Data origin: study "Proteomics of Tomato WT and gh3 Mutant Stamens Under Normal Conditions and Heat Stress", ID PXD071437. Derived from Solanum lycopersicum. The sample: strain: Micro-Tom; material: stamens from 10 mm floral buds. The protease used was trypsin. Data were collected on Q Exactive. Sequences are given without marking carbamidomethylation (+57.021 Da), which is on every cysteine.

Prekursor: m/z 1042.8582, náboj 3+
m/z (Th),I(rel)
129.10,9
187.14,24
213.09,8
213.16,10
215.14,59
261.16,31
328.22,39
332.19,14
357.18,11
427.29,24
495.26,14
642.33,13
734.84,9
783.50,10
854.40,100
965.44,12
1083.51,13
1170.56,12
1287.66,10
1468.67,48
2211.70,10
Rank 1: TLLVLSGVTSLSMLQDPSNSTQPDFYANK (high, 90%)
Modifications: none; Molecular formula: C137H220N34O47S; Precursor mass error: -2.0 ppm; Backbone bonds with an ion: 12 of 28; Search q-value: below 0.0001; From protein: phosphoglycolate phosphatase (LOC101249417, A0A3Q7IQB7); Protein positions: 320-348; Observed mass: 3125.553 Da; Residues whose order the peaks leave open: T1-L2, L5-V8, T9-D16, P17-N19, T21-Q22, P23-D24, N28-K29
Labelled peaks:
* 854.40 = y7
* 215.14 = b2
* 1468.67 = y13
* 328.22 = b3
* 261.16 = y2
* 427.29 = b4
* 187.14 = a2
* 495.26 = y4
* 332.19 = y3
* 642.33 = y5
* 1083.51 = y9
* 965.44 = y8-NH3
* 1170.56 = y10
* 357.18 = LQD internal
* 783.50 = b8
* 213.16 = LV internal
* 734.84 = y13^2+
* 129.10 = y1-H2O
* 213.09 = DP internal